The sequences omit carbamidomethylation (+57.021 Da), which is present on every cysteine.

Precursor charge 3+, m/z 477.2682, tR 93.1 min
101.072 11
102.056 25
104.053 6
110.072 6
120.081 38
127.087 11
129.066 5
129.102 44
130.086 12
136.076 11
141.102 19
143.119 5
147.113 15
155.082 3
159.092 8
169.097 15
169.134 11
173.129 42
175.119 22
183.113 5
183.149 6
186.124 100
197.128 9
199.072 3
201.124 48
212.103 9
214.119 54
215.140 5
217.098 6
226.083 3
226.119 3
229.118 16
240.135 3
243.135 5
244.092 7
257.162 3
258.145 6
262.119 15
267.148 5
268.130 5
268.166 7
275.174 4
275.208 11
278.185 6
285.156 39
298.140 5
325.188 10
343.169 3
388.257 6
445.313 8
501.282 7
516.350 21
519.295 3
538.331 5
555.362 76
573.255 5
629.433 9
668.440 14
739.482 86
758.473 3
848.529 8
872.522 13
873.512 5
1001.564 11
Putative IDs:
1) VESLENELAGLKK	99%
Modifications: none | Molecular formula: C62H108N16O22 | Calculated monoisotopic mass: 1428.7824 Da | Precursor mass error: +0.3 ppm | Share of listed intensity explained: 25% | Bonds covered: 9 of 12 | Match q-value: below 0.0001 | Protein: Peroxisomal and mitochondrial division factor 2 (LOC100814031, I1M6X0) | Protein's organism: Glycine max | Precursor neutral mass: 1428.783 Da | Order not shown by the fragments: V1-E2, S3-L4, G10-L11
Labelled peaks: 147.113 [y1] | 275.208 [y2] | 445.313 [y4] | 516.350 [y5] | 629.433 [y6] | 758.473 [y7] | 872.522 [y8] | 1001.564 [y9] | 501.282 [y9(2+)] | 229.118 [b2] | 129.102 [y1-18] | 130.086 [y1-17] | 298.140 [b3-18] | 201.124 [a2] | 102.056 [imm(E)]
Looks chimeric with: NVALPGLIR [z=2] - 175.119 [y1] | 214.119 [b2] | 285.156 [b3] | 555.362 [y5] | 668.440 [y6] | 739.482 [y7]

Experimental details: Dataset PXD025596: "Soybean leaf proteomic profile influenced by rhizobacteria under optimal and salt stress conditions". Organism(s): Glycine max. Recorded for this sample: material: leaf; setting: growth chamber, vermiculite; time: 28 days after planting. Proteins were subjected to digestion with trypsin. Measured on Q Exactive HF.